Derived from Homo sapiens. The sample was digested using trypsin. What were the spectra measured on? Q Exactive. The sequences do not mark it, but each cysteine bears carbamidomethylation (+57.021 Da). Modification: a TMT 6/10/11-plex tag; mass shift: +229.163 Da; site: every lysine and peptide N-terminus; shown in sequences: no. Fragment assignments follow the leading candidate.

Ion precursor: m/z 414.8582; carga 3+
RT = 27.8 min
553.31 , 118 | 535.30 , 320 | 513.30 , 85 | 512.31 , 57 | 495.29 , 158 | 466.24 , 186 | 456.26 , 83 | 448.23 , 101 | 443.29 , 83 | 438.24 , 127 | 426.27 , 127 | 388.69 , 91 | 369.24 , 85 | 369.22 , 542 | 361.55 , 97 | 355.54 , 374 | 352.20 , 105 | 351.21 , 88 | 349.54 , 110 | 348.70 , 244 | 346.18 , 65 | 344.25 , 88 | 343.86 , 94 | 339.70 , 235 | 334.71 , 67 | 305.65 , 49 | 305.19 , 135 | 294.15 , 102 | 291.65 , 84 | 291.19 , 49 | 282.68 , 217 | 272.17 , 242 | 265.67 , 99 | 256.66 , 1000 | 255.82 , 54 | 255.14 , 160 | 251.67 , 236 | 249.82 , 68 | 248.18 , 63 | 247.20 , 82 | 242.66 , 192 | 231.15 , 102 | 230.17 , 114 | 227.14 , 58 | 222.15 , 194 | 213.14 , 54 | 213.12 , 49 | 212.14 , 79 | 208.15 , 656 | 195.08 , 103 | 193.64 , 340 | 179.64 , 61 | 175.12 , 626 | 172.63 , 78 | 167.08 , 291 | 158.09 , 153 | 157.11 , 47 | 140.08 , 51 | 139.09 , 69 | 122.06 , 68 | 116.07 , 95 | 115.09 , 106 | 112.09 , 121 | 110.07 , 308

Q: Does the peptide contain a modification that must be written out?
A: Yep: phosphorylation on S3 and phosphorylation on S5.

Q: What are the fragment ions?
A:
y1: 175.12
y2: 272.17
y3: 369.22
b1^2: 193.64
b2: 443.29
b2^2: 222.15
b3^2: 305.65
y1-H2O: 157.11
y1-NH3: 158.09
y2-NH3: 255.14
y3-H2O: 351.21
y3-NH3: 352.20
y4-H3PO4: 438.24
y5-H3PO4: 535.30
b2-NH3: 426.27
b3-H3PO4: 512.31
b3-H3PO4^2: 256.66
b4-H3PO4^2: 305.19
b5-H3PO4^2: 388.69
imm. R-NH3: 112.09
whole tag: 230.17

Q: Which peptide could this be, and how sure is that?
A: RGS(+79.97)PS(+79.97)PPR (confidence 0.99)

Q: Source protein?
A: Zinc finger protein 318 (ZNF318, Q5VUA4), residues 87 to 94.